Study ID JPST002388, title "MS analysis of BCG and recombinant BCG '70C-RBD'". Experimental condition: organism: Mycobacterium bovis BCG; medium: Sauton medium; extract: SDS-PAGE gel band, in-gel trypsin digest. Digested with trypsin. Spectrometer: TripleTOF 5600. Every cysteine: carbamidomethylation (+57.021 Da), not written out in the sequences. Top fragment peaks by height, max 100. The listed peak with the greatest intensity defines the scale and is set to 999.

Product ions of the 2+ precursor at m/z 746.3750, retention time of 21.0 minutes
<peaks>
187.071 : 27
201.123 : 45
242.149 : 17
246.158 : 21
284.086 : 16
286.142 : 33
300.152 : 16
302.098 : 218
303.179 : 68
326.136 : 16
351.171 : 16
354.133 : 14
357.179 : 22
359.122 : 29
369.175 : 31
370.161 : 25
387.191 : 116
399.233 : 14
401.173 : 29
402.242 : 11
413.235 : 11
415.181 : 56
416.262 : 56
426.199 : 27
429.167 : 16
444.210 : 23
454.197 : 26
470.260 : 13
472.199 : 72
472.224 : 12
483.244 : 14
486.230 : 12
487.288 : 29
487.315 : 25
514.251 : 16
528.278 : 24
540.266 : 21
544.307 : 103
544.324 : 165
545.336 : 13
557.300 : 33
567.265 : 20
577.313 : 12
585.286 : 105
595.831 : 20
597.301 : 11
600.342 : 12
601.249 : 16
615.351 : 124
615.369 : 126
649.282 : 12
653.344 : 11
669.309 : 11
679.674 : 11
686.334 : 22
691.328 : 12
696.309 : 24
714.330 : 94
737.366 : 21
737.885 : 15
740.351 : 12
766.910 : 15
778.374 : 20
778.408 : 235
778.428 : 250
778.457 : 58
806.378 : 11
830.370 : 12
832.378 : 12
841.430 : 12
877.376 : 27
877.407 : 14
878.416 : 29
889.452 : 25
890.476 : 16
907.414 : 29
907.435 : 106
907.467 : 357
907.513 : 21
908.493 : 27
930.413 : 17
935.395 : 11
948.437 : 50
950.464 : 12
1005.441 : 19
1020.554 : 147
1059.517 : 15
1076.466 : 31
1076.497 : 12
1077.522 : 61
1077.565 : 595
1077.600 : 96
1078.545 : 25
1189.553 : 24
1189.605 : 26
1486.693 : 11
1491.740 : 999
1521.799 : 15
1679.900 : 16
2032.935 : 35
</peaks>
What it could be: {"ADDIGLEYAGALGAR": "99%"}
Modifications: none
Peak annotations:
| m/z | ion |
|---|---|
| 187.07 | b2 |
| 242.15 | int. GAL |
| 246.16 | y2 |
| 284.09 | b3-18 |
| 286.14 | y3-17 |
| 300.15 | int. GLE |
| 302.10 | b3 |
| 303.18 | y3 |
| 387.19 | a4 |
| 399.23 | y4-17 |
| 401.17 | int. DDIG |
| 413.24 | int. IGLE |
| 415.18 | b4 |
| 416.26 | y4 |
| 444.21 | a5 |
| 454.20 | b5-18 |
| 470.26 | y5-17 |
| 472.20 | b5 |
| 487.29 | y5 |
| 544.32 | y6 |
| 545.34 | y6 M+1 |
| 557.30 | a6 |
| 567.27 | b6-18 |
| 585.29 | b6 |
| 595.83 | y12(2+) |
| 615.35 | y7 |
| 653.34 | y13(2+) |
| 686.33 | a7 |
| 696.31 | b7-18 |
| 714.33 | b7 |
| 737.37 | precursor-18(2+) |
| 737.89 | precursor-17(2+) |
| 778.43 | y8 |
| 877.41 | b8 |
| 889.45 | y9-18 |
| 907.47 | y9 |
| 930.41 | b9-18 |
| 948.44 | b9 |
| 1005.44 | b10 |
| 1020.55 | y10 |
| 1076.50 | b11 |
| 1077.57 | y11 |
| 1189.55 | b12 |
| 1491.74 | precursor |